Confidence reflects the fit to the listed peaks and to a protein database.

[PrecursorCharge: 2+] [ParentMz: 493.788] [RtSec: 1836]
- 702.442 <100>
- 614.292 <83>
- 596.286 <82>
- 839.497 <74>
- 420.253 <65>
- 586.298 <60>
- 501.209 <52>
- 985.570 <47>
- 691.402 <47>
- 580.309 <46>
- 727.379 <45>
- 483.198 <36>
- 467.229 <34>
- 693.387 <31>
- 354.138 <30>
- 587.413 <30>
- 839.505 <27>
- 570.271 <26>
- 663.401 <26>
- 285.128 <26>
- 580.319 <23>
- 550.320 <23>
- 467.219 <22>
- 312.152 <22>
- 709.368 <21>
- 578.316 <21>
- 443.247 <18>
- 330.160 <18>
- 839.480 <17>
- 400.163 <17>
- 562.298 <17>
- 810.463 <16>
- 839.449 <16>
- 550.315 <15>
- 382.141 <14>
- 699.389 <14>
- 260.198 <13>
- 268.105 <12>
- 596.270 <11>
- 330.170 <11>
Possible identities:
* FHDTILLK (confidence 0.99)
Modifications: none; Explained intensity: 58%; From protein: Cyanophycinase (D1631_11810, A0A3M7TK37); Residues: 129-136; Taxon: Chryseobacterium nematophagum; Measured neutral mass: 985.561 Da; Stretches of unproven order: L7-K8
Matched peaks:
mz,ion
260.198,y(2) +LK
587.413,y(5) +TIL
702.442,y(6) +D
839.497,y(7) +H
420.253,y(7)++
400.163,b(3) +FHD
501.209,b(4) +T
614.292,b(5) +I
727.379,b(6) +L
483.198,b(4)-H2O
596.286,b(5)-H2O
709.368,b(6)-H2O
586.298,a(5)
354.138,int. HDT
443.247,int. DTIL
467.229,int. HDTI

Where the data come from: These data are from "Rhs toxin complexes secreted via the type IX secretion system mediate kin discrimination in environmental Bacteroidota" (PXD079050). Sample: Chryseobacterium nematophagum. The sample: material: culture supernatant (secreted proteins); time: overnight culture; extract: TCA precipitation. The digesting enzyme was trypsin. MS used: timsTOF HT.